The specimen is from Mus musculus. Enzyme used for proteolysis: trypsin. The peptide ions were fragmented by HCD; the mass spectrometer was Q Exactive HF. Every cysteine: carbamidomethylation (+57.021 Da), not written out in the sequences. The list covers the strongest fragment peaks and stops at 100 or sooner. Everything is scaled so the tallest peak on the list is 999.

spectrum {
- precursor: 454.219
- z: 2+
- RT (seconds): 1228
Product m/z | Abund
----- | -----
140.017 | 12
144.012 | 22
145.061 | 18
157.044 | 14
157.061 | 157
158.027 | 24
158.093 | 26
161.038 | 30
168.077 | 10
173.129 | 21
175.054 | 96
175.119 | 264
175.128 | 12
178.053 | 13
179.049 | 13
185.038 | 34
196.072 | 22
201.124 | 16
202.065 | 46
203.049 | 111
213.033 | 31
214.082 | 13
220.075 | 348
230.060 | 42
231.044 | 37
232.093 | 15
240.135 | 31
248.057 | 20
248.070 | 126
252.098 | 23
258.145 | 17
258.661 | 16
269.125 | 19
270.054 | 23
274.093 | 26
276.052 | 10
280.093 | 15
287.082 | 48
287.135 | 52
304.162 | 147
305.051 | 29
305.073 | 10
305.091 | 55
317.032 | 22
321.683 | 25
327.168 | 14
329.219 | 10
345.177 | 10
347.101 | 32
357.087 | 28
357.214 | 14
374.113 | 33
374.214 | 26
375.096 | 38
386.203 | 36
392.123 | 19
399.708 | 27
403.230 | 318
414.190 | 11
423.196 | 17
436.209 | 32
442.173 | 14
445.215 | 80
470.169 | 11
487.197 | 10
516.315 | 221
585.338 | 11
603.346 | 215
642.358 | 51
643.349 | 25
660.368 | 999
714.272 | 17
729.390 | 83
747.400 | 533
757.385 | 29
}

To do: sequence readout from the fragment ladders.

The precursor at m/z 454.219, charge 2+, has a neutral mass of 906.423 Da.

y series (read from the C-terminus; start 19.018, water plus a proton):
y1 175.119: +156.101 = R
y2 304.162: +129.043 = E
y3 403.230: +99.068 = V
y4 516.315: +113.085 = L/I
y5 603.346: +87.031 = S
y6 660.368: +57.022 = G
y7 747.400: +87.032 = S
Beyond the last y ion, up to the whole peptide (MH+): 160.03 = C(+57.02)

b ions: N-terminus first, starting mass one proton (1.007):
b2 248.070: +247.063 = a gap (could be C(+57.02) + S, in either order)
b3 305.091: +57.021 = G
b4 392.123: +87.032 = S

Matched to CSGSLVER, 906.423 Da calc. Telling L from I takes more than these masses.

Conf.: secure, 99%
Fragment annotation:
y1	175.119
y2	304.162
y3	403.230
y4	516.315
y4++	258.661
y5	603.346
y6	660.368
y7	747.400
b2	248.070
b3	305.091
b4	392.123
y1-NH3	158.093
y2-NH3	287.135
y3-NH3	386.203
y5-H2O	585.338
y6-H2O	642.358
y6-H2O++	321.683
y7-H2O	729.390
b2-H2O	230.060
b3-H2O	287.082
b4-H2O	374.113
b5-H2O	487.197
a2	220.075
p-H2O++	445.215
int. SG	145.061
int. SL-CO	173.129
int. SL	201.124
int. SGS-H2O	214.082
int. SGS	232.093
int. GSL-H2O	240.135
int. GSL	258.145
int. SGSL	345.177
int. GSLV	357.214